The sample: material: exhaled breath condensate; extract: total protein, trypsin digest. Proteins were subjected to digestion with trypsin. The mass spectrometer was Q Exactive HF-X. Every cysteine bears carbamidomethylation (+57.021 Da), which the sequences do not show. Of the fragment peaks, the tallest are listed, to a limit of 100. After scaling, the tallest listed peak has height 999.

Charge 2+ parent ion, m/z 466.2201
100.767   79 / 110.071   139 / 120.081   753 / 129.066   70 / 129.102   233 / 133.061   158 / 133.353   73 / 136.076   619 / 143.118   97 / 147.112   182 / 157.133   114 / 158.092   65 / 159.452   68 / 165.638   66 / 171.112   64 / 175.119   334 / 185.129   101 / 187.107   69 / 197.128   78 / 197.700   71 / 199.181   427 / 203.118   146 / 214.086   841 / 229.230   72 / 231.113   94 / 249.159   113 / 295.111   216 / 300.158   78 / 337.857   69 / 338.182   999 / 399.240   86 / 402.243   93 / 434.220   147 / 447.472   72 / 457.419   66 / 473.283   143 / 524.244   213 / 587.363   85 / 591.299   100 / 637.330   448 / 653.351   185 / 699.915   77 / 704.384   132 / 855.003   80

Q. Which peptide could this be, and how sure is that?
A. FM[Oxidation]LADYR
Match confidence: 0.95

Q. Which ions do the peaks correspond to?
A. 338.182 = y2; 120.081 = immonium F; 136.076 = immonium Y; 637.330 = y5; 175.119 = y1; 295.111 = b2; 524.244 = y4; 434.220 = parent-CH4SO²⁺; 157.133 = LA-CO internal; 185.129 = LA internal; 231.113 = b2-CH4SO; 300.158 = LAD internal; 158.092 = y1-NH3

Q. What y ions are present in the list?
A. y1, y2, y4 and y5.

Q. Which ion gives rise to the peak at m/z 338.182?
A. m/z: 338.182 | Ion: y2 | Description: the last 2 residues (YR), charge 1+

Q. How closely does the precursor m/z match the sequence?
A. Theoretical m/z = 466.2207, thus error = -1.4 ppm.